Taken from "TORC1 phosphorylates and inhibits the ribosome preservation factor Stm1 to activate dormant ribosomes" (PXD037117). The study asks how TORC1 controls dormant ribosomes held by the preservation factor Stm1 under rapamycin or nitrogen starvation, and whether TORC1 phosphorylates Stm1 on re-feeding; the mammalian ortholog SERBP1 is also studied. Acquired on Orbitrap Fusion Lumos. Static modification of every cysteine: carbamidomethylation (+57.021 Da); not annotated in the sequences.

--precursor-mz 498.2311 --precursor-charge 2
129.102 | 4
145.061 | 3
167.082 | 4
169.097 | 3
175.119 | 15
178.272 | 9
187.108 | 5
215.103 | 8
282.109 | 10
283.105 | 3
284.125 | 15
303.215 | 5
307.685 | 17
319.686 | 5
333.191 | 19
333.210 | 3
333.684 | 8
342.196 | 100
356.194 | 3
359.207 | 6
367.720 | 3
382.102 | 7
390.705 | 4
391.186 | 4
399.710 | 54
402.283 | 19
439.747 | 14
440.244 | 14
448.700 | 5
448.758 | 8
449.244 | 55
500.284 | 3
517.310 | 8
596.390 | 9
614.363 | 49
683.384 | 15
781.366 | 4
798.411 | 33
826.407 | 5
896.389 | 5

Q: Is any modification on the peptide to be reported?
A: Yes, list phosphorylation on S3.

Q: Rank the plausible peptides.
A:
- VDS[+79.9663]PDVKR [confident]

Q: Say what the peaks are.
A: 175.12 y1 +R | 303.22 y2 +K | 402.28 y3 +V | 517.31 y4 +D | 614.36 y5 +P | 307.69 y5^2 | 781.37 y6 +S[+79.9663] | 391.19 y6^2 | 896.39 y7 +D | 448.70 y7^2 | 215.10 b2 +VD | 382.10 b3 +S[+79.9663] | 500.28 y4-NH3 | 683.38 y6-H3PO4 | 342.20 y6-H3PO4^2 | 798.41 y7-H3PO4 | 399.71 y7-H3PO4^2 | 284.13 b3-H3PO4 | 187.11 a2 | 449.24 prec-H3PO4^2 | 440.24 int(PDVK)